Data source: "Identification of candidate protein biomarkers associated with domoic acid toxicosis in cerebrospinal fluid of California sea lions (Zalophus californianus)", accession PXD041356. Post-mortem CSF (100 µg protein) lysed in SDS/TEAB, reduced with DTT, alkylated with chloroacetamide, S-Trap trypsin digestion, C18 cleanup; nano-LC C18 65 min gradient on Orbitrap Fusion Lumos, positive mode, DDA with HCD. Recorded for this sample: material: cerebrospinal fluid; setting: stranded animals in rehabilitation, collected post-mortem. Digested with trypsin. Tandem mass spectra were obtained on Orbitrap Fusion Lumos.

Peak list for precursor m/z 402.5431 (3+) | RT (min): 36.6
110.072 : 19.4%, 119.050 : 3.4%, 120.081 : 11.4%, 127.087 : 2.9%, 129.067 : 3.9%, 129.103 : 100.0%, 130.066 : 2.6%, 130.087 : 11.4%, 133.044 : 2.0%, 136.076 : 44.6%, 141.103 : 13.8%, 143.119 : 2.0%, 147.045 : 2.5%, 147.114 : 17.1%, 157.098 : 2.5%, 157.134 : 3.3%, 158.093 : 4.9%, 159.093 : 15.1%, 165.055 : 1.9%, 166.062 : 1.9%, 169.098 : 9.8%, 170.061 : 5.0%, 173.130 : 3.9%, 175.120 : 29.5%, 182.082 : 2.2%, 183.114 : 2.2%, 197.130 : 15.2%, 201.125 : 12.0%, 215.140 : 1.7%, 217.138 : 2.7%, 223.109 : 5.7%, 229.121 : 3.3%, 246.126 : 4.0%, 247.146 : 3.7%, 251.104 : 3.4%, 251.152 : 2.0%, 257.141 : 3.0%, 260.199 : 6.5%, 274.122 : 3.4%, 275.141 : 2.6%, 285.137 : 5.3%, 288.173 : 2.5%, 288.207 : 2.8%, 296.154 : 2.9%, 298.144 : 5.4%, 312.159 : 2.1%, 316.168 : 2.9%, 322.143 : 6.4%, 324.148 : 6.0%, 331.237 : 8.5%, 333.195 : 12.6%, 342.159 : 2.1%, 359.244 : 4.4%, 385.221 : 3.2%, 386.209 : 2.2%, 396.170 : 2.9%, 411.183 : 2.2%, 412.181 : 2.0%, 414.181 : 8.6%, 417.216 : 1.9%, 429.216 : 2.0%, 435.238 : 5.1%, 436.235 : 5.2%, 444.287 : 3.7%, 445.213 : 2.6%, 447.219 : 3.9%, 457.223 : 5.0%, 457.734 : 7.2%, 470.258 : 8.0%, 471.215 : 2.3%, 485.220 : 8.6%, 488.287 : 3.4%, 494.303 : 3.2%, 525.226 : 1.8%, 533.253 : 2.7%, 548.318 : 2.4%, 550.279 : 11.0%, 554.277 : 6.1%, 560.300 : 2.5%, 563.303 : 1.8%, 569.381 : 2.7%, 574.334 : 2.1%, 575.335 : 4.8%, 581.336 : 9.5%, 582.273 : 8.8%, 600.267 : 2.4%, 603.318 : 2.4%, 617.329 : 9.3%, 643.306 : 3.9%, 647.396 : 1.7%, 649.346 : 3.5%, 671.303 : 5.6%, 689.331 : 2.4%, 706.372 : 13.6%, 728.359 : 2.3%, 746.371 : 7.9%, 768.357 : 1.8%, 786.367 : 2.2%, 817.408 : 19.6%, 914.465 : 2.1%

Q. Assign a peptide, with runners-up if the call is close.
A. {"YKPAEFHWK": "confident"}

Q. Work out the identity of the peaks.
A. 110.072 -> imm H, 120.081 -> imm F, 129.103 -> y1-H2O, 130.087 -> y1-NH3, 136.076 -> imm Y, 147.114 -> y1, 159.093 -> imm W, 275.141 -> b2-NH3, 298.144 -> internal PAE, 316.168 -> y2-NH3, 333.195 -> y2, 396.170 -> internal EFH-H2O, 414.181 -> internal EFH, 445.213 -> internal PAEF, 457.734 -> y7++, 470.258 -> y3, 471.215 -> internal FHW, 485.220 -> internal AEFH, 582.273 -> internal PAEFH, 600.267 -> internal EFHW, 603.318 -> parent++, 617.329 -> y4, 728.359 -> y5-H2O, 746.371 -> y5, 768.357 -> internal PAEFHW, 817.408 -> y6, 914.465 -> y7

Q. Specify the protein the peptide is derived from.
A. Calsyntenin-1 (CLSTN1, A0A6J2DKL7), residues 441 to 449.

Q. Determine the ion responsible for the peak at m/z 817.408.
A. For m/z 817.408, the assignment is y6: the last 6 residues (AEFHWK), charge 1+.

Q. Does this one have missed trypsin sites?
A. None present.

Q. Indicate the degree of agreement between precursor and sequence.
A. Theoretical m/z = 402.5416, thus error = +3.8 ppm.